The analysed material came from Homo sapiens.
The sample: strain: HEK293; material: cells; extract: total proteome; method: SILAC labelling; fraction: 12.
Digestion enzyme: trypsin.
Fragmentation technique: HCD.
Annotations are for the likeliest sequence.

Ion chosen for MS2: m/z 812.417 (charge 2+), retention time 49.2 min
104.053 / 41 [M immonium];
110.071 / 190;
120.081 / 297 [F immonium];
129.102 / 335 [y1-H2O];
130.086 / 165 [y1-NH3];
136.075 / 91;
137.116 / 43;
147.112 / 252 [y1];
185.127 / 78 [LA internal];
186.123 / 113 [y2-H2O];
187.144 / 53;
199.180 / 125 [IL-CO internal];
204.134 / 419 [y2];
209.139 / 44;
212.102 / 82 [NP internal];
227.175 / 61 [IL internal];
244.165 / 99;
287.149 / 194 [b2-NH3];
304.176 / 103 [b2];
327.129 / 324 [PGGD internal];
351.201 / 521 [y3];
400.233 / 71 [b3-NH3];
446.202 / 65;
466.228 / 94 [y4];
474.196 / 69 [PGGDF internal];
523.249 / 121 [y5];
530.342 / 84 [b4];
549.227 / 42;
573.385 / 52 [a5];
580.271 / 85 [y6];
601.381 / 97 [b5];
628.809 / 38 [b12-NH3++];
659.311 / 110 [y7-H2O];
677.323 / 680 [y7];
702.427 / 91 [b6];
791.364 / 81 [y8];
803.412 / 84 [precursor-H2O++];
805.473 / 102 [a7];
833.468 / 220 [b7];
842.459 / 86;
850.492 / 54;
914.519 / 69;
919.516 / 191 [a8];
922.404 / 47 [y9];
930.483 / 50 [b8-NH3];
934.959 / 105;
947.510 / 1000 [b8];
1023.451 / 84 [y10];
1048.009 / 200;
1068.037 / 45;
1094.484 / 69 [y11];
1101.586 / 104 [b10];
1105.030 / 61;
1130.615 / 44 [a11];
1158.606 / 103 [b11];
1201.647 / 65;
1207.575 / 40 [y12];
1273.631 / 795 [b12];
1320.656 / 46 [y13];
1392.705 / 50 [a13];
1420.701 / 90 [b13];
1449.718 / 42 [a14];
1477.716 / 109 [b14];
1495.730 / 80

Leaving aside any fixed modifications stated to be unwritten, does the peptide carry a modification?
No modifications to list.

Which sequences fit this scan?
FRILATMNPGGDFGK, probability 99%

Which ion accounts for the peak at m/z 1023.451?
For m/z 1023.451, the assignment is y10: the last 10 residues (TMNPGGDFGK), charge 1+.

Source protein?
Midasin (MDN1, Q9NU22), residues 1515 to 1529.

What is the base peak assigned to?
The peak at m/z 947.510 is the ion b8, which here means the first 8 residues (FRILATMN), charge 1+.